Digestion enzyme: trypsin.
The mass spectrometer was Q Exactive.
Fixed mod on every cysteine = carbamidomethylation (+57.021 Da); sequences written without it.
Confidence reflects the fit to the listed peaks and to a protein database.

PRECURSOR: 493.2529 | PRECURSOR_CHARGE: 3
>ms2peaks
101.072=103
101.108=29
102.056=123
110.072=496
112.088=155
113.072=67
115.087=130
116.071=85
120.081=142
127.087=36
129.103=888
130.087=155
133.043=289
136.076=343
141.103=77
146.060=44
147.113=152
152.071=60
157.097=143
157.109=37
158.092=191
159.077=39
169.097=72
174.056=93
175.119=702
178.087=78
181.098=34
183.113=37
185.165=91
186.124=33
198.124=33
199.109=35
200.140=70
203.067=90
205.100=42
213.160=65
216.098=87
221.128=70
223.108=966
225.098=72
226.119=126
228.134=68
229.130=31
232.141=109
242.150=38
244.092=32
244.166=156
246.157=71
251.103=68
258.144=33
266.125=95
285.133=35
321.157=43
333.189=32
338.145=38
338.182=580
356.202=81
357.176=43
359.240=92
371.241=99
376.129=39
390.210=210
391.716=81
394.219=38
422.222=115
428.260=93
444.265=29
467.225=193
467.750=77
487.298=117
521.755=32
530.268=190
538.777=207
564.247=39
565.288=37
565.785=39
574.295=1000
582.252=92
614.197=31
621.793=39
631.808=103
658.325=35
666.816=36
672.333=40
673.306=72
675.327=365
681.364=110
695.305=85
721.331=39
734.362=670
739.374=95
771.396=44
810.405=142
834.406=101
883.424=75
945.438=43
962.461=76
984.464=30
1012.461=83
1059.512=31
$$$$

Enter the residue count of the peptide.
The peptide has 12 residues.

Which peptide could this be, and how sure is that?
KSDAPQLRDEYR (secure)

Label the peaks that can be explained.
imm. Q (101.072) | a1 (101.108) | imm. E (102.056) | imm. R-NH3 (112.088) | imm. Y (136.076) | y1-H2O (157.109) | y1-NH3 (158.092) | y1 (175.119) | b2-H2O (198.124) | b2-NH3 (199.109) | y2-NH3 (321.157) | y2 (338.182) | y3 (467.225) | y8-NH3++ (530.268) | y8++ (538.777) | y4-H2O (564.247) | y9-H2O++ (565.288) | y9-NH3++ (565.785) | y9++ (574.295) | y4 (582.252) | y10++ (631.808) | y11-NH3++ (666.816) | y11++ (675.327) | y5-NH3 (721.331) | precursor++ (739.374) | y6-NH3 (834.406) | y7-NH3 (962.461) | y8-NH3 (1059.512)

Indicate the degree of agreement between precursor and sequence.
With a calculated m/z of 493.2513, the error comes to +3.2 ppm.

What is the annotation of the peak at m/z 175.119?
m/z 175.119 represents y1, namely the last residue (R), charge 1+.

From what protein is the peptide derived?
non-specific serine/threonine protein kinase (ck-1b, V5IKR9), residues 48 to 59.

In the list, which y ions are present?
y1, y2, y3, y4, y8, y9, y10 and y11.